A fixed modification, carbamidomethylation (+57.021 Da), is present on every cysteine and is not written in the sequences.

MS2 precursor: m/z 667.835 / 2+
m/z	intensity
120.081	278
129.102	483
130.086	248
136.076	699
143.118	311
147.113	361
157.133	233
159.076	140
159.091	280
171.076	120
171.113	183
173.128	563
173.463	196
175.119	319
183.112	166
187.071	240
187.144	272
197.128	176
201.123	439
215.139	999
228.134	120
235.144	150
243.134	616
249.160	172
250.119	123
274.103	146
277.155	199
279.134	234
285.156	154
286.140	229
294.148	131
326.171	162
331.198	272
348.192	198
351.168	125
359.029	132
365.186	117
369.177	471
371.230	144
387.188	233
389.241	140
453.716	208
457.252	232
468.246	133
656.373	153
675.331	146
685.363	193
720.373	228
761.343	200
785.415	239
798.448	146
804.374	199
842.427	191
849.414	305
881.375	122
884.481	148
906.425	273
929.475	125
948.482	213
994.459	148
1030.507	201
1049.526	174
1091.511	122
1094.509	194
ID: unknown
Measured neutral mass: 1333.655 Da

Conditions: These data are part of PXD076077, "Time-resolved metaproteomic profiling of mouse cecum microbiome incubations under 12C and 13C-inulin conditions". The peptides come from proteins digested with trypsin. Recorded with HCD fragmentation (instrument: Orbitrap Fusion).